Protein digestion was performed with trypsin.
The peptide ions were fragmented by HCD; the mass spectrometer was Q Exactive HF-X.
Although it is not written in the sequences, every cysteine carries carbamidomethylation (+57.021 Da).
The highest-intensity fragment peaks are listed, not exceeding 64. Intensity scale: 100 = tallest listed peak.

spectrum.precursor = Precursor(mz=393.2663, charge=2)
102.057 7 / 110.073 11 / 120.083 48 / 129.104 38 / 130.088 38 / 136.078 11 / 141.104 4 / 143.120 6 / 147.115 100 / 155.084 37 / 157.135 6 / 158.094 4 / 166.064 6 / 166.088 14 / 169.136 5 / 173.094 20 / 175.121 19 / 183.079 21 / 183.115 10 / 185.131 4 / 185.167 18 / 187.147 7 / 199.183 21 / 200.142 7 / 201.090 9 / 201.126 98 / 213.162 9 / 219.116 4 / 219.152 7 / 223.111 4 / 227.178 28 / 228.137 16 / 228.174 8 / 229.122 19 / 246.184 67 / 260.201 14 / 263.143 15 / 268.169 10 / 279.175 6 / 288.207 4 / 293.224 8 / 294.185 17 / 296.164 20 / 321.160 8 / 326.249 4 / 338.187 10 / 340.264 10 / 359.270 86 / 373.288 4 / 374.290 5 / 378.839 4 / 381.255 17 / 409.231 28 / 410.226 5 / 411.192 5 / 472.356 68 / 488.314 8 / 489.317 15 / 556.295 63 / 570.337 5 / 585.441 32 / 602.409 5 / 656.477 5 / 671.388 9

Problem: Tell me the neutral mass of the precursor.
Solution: 784.518 Da, where the mass equals 2 times (m/z − 1.00728).

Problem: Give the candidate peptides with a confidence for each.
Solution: EALLLVK
ID confidence: confident

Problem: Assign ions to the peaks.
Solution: {"147.115": "y1", "246.184": "y2", "359.270": "y3", "472.356": "y4", "585.441": "y5", "293.224": "y5^2", "656.477": "y6", "201.090": "b2", "129.104": "y1-18", "130.088": "y1-17", "228.174": "y2-18", "183.079": "b2-18", "296.164": "b3-18", "102.057": "a1", "173.094": "a2", "326.249": "int(LLV)", "340.264": "int(LLL)"}

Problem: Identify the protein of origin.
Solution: Malonyl CoA-acyl carrier protein transacylase (fabD, A0AAW9K019, Carnobacterium maltaromaticum), residues 106 to 112.

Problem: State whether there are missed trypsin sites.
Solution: None were missed.

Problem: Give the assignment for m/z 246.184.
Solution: m/z 246.184 corresponds to y2, i.e. the last 2 residues (VK), charge 1+.

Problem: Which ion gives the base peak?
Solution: The identity of the m/z 147.115 peak is y1: the last residue (K), charge 1+.